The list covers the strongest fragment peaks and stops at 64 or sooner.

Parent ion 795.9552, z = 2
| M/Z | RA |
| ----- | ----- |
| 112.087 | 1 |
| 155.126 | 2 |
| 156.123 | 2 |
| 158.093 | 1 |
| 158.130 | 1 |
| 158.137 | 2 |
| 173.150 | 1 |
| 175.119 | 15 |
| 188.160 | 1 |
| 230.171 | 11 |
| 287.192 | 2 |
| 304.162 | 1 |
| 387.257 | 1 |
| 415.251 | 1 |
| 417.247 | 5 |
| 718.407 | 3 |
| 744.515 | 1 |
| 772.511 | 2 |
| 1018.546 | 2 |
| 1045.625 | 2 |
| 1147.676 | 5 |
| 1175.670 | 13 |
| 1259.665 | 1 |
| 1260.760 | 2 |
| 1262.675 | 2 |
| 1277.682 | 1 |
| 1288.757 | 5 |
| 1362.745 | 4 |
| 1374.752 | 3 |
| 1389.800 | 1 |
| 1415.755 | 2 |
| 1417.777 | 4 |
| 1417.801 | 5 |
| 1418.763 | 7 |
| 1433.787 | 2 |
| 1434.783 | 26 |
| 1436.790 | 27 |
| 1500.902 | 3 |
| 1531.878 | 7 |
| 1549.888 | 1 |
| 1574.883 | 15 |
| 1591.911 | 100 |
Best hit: (tmt)-GQK(tmt)LC(cam)EIER
How sure: 90%
Other possibilities: none in contention
PTMs: a TMT 6/10/11-plex tag on the N-terminus, a TMT 6/10/11-plex tag on K3 and carbamidomethylation on C5; Calculated mass: 1589.8965 Da; Precursor mass error: -0.4 ppm; Intensity explained: 15%; Protein match: Protein DEK (DEK, P35659); Location: 85-93; Taxon: Homo sapiens; Order taken from the database: L4-C5
Fragment ions:
175.119,y1+
304.162,y2+
417.247,y3+
287.192,b1+
415.251,b2+
772.511,b3+
1045.625,b5+
158.093,y1-NH3+
387.257,a2+
744.515,a3+
112.087,R-NH3 immonium
230.171,intact tag

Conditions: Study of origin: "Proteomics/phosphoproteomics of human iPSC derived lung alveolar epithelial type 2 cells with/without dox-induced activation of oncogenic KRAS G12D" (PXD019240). Origin (species): Homo sapiens. Conditions of this sample: strain: iPSC line with NKX2-1 GFP and SFTPC tdTomato reporters; material: iPSC-derived alveolar epithelial type 2 cells; genotype: doxycycline-inducible KRAS G12D in AAVS1; extract: whole proteome; tmt mix: doxycycline vs vehicle. Proteins were cut into peptides with trypsin. Instrument used: Q Exactive HF-X. Fragment peaks have been charge-reduced to 1+ wherever their charge could be determined.